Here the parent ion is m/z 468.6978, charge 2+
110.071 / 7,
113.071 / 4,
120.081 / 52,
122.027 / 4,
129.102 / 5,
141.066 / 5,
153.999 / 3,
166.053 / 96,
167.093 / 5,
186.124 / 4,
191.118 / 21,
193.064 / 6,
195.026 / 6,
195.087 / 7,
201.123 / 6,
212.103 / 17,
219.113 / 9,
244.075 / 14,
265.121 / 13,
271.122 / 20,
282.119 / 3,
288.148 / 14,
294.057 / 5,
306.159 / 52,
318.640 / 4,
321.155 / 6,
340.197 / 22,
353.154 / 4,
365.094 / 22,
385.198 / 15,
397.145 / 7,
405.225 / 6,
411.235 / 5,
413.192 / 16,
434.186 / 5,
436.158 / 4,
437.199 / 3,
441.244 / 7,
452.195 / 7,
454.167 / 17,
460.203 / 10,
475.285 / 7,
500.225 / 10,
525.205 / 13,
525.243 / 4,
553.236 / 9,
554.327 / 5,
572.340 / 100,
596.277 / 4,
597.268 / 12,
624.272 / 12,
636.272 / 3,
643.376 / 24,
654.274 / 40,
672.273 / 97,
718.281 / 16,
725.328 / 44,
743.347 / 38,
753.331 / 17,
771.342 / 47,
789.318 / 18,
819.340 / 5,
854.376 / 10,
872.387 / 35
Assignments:
166.053 y(1) +M[Oxidation]
265.121 y(2) +V
718.281 y(7)
789.318 y(8) +A
219.113 b(2) +FA
413.192 b(4) +GH
500.225 b(5) +S
672.273 b(7) +GD
771.342 b(8) +V
201.123 y(2)-CH4SO
460.203 y(5)-CH4SO
753.331 b(8)-H2O
191.118 a(2)
385.198 a(4)
743.347 a(8)
167.093 int(GH-CO)
195.087 int(GH)
282.119 int(GHS)
353.154 int(AGHS)
397.145 int(HSGD)
110.071 imm. H
120.081 imm. F
Candidate: FAGHSGDVM[Oxidation] (99%)
Mods: oxidation on M9; Calculated mass: 935.3807 Da; Precursor error: +0.4 ppm; Backbone bonds with an ion: 6 of 8; Residues the ladder does not order: G3-H4, G6-D7

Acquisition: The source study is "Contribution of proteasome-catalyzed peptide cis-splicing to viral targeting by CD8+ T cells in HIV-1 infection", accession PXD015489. Sample source (organism): Homo sapiens. The sample: strain: CD4.221 HLA-C*03:03 transfectant; material: B cell line cells; treatment: HIV-1 NL4-3 infection; extract: HLA class I-bound peptides (W6/32 immunoprecipitation). Enzyme: none (no digestion step). The instrument was Orbitrap Fusion Lumos.